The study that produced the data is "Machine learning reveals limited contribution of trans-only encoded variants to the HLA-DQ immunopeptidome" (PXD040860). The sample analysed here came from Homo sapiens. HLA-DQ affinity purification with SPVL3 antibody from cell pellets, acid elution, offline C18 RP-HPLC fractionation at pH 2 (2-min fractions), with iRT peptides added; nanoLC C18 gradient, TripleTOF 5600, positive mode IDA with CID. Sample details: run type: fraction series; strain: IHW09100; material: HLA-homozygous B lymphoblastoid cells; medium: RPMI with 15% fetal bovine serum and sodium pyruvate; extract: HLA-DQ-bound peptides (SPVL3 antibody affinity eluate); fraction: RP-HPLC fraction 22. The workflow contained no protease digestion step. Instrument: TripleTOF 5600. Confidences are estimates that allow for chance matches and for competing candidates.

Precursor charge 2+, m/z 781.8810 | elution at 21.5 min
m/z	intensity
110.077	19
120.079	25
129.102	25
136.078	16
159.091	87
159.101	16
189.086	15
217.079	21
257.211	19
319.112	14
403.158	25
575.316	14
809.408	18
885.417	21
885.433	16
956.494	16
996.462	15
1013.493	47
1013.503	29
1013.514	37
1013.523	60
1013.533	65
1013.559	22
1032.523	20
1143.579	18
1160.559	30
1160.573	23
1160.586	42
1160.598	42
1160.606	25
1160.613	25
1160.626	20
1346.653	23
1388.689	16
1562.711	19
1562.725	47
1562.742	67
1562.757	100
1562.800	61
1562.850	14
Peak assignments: 809.41 [y7] | 956.49 [y8] | 1013.51 [y9] | 1160.59 [y10] | 1346.65 [y11] | 217.08 [b2] | 403.16 [b3] | 129.10 [y1-H2O] | 996.46 [y9-NH3] | 1143.58 [y10-NH3] | 189.09 [a2] | 1562.73 [precursor] | 120.08 [imm F] | 136.08 [imm Y] | 159.09 [imm W]
Proposed peptide: SEWFGFYRSGQAK
Certainty: confident
Precursor error: +10.3 ppm; Share of listed intensity explained: 35%; Protein match: Palmitoyl-protein thioesterase 1 (PPT1, P50897); Position in protein: 241-253; Protein's organism: Homo sapiens